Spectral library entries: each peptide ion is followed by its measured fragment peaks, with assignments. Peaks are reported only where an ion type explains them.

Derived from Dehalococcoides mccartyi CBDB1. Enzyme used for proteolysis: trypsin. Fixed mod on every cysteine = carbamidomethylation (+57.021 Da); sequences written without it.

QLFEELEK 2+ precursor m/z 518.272
120.08 (I=18.3) = Imm-F
129.10 (I=6.8) = y1-H2O
130.09 (I=4.2) = y1-NH3
147.11 (I=8.5) = y1
214.16 (I=14.6) = a2
224.14 (I=6.8) = b2-H2O
242.15 (I=3.5) = b2
258.15 (I=5.7) = y2-H2O
276.16 (I=7.3) = y2
277.12 (I=9.1) = internal-FE
372.19 (I=4.7) = b3-NH3
388.70 (I=5.3) = y6-H2O++
389.24 (I=8.6) = y3
397.70 (I=18.1) = y6++
406.16 (I=4.2) = internal-FEE
509.27 (I=100.0) = parent-H2O++
647.33 (I=27.5) = y5
742.38 (I=4.8) = b6-H2O
794.39 (I=52.4) = y6
871.42 (I=7.9) = b7-H2O
907.48 (I=5.3) = y7
Confidence in the match: 99%

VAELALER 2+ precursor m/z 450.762
143.12 (I=26.7) = a2
171.11 (I=41.5) = b2
173.09 (I=4.6) = internal-AE-CO
175.12 (I=15.2) = y1
201.09 (I=7.6) = internal-AE
215.14 (I=3.3) = internal-EL-CO
243.13 (I=3.2) = internal-EL
244.65 (I=2.8) = y4++
300.16 (I=19.6) = b3
304.16 (I=10.6) = y2
314.17 (I=5.8) = internal-AEL
417.25 (I=19.0) = y3
488.28 (I=52.4) = y4
601.37 (I=58.8) = y5
712.40 (I=8.7) = y6-H2O
730.41 (I=100.0) = y6
801.45 (I=68.1) = y7
Confidence in the match: 99%

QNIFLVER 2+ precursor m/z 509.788
175.12 (I=13.7) = y1
225.10 (I=18.8) = b2-H2O
226.08 (I=12.2) = b2-NH3
243.11 (I=21.7) = b2
261.16 (I=8.4) = internal-IF
304.16 (I=15.6) = y2
338.18 (I=9.8) = b3-H2O
339.17 (I=23.4) = b3-NH3
403.23 (I=35.4) = y3
486.24 (I=15.4) = b4-NH3
500.78 (I=97.6) = parent-H2O++
516.31 (I=64.8) = y4
663.38 (I=100.0) = y5
776.47 (I=36.8) = y6
890.51 (I=14.2) = y7
Confidence in the match: 99%

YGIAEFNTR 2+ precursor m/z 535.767
136.08 (I=36.1) = Imm-Y
221.09 (I=15.8) = b2
334.18 (I=12.1) = b3
390.21 (I=4.0) = y3
405.21 (I=10.9) = b4
526.76 (I=3.8) = parent-H2O++
666.32 (I=41.4) = y5
737.36 (I=100.0) = y6
850.44 (I=14.9) = y7
907.46 (I=30.7) = y8
Confidence in the match: 99%

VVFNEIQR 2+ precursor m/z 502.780
120.08 (I=6.8) = Imm-F
171.15 (I=45.9) = a2
175.12 (I=6.7) = y1
199.14 (I=16.7) = b2
219.15 (I=2.7) = internal-VF-CO
247.14 (I=2.1) = internal-VF
262.12 (I=2.7) = internal-FN
303.18 (I=3.0) = y2
391.16 (I=2.1) = internal-FNE
395.20 (I=3.5) = y6-NH3++
403.71 (I=4.5) = y6++
416.26 (I=8.0) = y3
485.24 (I=2.2) = internal-NEIQ
545.30 (I=11.0) = y4
659.35 (I=25.8) = y5
789.39 (I=4.0) = y6-NH3
806.42 (I=100.0) = y6
905.49 (I=9.6) = y7
Confidence in the match: 99%